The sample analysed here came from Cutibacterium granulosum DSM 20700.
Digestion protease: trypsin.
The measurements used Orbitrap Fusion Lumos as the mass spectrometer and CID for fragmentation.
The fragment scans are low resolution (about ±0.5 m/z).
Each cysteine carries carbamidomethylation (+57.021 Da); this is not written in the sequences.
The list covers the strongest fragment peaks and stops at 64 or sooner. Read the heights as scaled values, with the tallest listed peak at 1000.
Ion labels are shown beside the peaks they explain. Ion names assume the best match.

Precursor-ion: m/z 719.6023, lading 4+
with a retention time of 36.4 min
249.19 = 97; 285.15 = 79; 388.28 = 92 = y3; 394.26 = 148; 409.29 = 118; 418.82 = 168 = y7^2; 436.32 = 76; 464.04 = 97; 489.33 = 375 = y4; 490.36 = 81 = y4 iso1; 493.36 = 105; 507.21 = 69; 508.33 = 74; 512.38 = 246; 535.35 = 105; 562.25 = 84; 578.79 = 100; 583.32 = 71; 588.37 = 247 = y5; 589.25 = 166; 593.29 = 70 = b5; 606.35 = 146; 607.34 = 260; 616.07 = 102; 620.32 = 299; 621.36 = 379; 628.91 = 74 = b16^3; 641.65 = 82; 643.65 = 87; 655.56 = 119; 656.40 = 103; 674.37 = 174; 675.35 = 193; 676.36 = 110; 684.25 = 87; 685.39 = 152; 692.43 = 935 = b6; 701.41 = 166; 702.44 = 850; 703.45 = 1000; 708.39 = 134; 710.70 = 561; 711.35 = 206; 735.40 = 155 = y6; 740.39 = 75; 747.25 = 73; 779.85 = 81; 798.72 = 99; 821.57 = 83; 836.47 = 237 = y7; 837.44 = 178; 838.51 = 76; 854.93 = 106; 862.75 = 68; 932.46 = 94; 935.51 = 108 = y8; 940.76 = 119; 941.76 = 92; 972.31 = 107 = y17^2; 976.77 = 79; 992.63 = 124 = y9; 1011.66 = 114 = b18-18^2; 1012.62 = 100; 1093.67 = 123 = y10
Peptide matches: {"ENHPDVQINLHCHSTTGVTM[Oxidation]VTLQK": "confident, 99%"}
Formula: C120H195N37O41S2
Monoisotopic mass: 2874.3753 Da
Precursor mass error: +1.7 ppm
Matched intensity: 27%
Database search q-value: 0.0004
Measured neutral mass: 2874.380 Da
Stretches of unproven order: E1-D5, Q7-I8, N9-T15, L23-K25